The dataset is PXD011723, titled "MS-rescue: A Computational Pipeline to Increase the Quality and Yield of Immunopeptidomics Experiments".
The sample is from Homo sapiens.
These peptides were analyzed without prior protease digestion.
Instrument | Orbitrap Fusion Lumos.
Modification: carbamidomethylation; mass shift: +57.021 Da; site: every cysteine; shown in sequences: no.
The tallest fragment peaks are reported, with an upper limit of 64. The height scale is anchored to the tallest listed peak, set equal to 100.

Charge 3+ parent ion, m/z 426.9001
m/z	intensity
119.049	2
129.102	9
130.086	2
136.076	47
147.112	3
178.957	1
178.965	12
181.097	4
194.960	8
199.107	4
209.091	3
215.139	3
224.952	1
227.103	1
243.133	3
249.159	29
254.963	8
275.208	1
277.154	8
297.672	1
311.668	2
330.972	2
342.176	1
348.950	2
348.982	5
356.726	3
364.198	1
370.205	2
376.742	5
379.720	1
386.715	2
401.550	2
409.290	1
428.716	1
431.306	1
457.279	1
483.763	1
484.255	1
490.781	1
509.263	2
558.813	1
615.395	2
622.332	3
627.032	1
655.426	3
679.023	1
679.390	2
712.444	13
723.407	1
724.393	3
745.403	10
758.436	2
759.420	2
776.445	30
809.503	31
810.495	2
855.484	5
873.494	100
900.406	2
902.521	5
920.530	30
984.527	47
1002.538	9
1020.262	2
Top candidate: YLEPPTM[Oxidation]RKK
Conf.: 99%
Modifications: oxidation on M7
Formula: C57H95N15O16S
Matched intensity: 67%
Backbone bonds with an ion: 7 of 9
Neutral mass: 1277.678 Da
Residues whose order the peaks leave open: Y1-L2, T6-M7
Identified fragments: 129.102 (y1-H2O+), 130.086 (y1-NH3+), 136.076 (Imm-Y), 147.112 (y1+), 181.097 (int(PT-H2O)), 199.107 (int(PT)), 209.091 (int(EP-H2O)), 215.139 (int(LE-CO)), 227.103 (int(EP)), 243.133 (int(LE)), 249.159 (a2+), 275.208 (y2+), 277.154 (b2+), 379.720 (y6-H2O++), 431.306 (y3+), 615.395 (y5-CH4SO+), 679.390 (y5+), 712.444 (y6-CH4SO+), 758.436 (y6-H2O+), 759.420 (y6-NH3+), 776.445 (y6+), 855.484 (y7-H2O+), 873.494 (y7+), 984.527 (y8-H2O+), 1002.538 (y8+)